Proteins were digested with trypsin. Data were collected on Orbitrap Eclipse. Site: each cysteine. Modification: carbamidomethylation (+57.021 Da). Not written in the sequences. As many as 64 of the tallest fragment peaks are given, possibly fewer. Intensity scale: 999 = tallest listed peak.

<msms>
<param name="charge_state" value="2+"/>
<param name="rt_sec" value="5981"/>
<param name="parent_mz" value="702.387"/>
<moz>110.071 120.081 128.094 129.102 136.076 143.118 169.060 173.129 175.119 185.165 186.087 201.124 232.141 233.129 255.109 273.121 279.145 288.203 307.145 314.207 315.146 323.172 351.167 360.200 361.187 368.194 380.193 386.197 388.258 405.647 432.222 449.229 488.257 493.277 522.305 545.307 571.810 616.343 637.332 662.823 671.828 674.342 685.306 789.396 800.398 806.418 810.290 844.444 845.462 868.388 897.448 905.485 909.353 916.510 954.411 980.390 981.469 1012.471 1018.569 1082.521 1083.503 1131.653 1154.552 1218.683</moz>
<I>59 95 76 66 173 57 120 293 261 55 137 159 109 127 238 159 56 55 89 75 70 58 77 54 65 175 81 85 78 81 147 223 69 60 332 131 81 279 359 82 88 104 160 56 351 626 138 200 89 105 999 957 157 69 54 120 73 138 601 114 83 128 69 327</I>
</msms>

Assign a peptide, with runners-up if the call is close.
1. GQSLIVW(+3.99)AIAEGR	90%

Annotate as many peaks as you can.
169.060,b2-17
173.129,int(SL-28)
175.119,y1
186.087,b2
201.124,int(SL)
232.141,y2
255.109,b3-18
273.121,b3
314.207,int(SLI)
361.187,y3
368.194,b4-18
432.222,y4
545.307,y5
616.343,y6
789.396,y7-17
806.418,y7
905.485,y8
1018.569,y9
1131.653,y10
1218.683,y11

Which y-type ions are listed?
y1, y2, y3, y4, y5, y6, y7, y8, y9, y10 and y11.

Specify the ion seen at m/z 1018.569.
The ion at m/z 1018.569 is y9, corresponding to the last 9 residues (IVWAIAEGR), charge 1+.

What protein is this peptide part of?
Glutamate synthase [NADPH] small chain (gltD, P9WN19), residues 448 to 460.

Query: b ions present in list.
b2 and b3.